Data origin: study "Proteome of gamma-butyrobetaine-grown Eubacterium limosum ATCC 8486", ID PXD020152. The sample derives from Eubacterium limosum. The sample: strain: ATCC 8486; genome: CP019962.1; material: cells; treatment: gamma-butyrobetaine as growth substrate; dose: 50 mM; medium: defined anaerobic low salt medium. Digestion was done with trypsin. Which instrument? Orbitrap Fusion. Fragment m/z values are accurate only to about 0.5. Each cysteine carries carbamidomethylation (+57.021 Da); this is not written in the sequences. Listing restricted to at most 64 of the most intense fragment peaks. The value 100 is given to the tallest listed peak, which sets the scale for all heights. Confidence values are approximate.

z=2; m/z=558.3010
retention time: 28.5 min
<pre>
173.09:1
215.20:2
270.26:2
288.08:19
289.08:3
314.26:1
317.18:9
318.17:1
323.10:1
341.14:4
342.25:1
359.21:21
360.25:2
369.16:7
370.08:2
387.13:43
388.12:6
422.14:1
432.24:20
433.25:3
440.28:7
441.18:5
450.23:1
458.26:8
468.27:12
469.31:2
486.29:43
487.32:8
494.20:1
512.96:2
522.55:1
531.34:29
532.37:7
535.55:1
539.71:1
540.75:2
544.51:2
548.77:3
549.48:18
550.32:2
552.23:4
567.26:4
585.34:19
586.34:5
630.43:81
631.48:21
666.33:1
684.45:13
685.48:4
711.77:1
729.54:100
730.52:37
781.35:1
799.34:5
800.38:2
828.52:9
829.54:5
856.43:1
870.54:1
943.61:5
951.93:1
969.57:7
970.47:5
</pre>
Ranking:
1. N[+0.9840]GDVVVVDGLK | near certain
Modifications: deamidation on N1 | Elemental formula: C48H82N12O18 | Mass error: +0.4 ppm | Cleavages seen: 9 of 10 | From protein: Phosphoenolpyruvate-protein phosphotransferase (ptsP, A0AAC9QV29) | Observed mass: 1114.587 Da
Assignments:
<pre>
173.09:1 [?]
215.20:2 [?]
270.26:2 [?]
288.08:19 [b3]
289.08:3 [?]
314.26:1 [?]
317.18:9 [y3]
318.17:1 [?]
323.10:1 [?]
341.14:4 [?]
342.25:1 [?]
359.21:21 [a4]
360.25:2 [?]
369.16:7 [b4-18]
370.08:2 [?]
387.13:43 [b4]
388.12:6 [b4+i]
422.14:1 [?]
432.24:20 [y4]
433.25:3 [y4+i]
440.28:7 [?]
441.18:5 [?]
450.23:1 [?]
458.26:8 [a5]
468.27:12 [b5-18]
469.31:2 [?]
486.29:43 [b5]
487.32:8 [b5+i]
494.20:1 [?]
512.96:2 [?]
522.55:1 [?]
531.34:29 [y5]
532.37:7 [y5+i]
535.55:1 [?]
539.71:1 [?]
540.75:2 [?]
544.51:2 [?]
548.77:3 [?]
549.48:18 [precursor-18^2]
550.32:2 [?]
552.23:4 [?]
567.26:4 [b6-18]
585.34:19 [b6]
586.34:5 [b6+i]
630.43:81 [y6]
631.48:21 [y6+i]
666.33:1 [?]
684.45:13 [b7]
685.48:4 [b7+i]
711.77:1 [?]
729.54:100 [y7]
730.52:37 [y7+i]
781.35:1 [?]
799.34:5 [b8]
800.38:2 [b8+i]
828.52:9 [y8]
829.54:5 [y8+i]
856.43:1 [b9]
870.54:1 [?]
943.61:5 [y9]
951.93:1 [?]
969.57:7 [b10]
970.47:5 [b10+i]
</pre>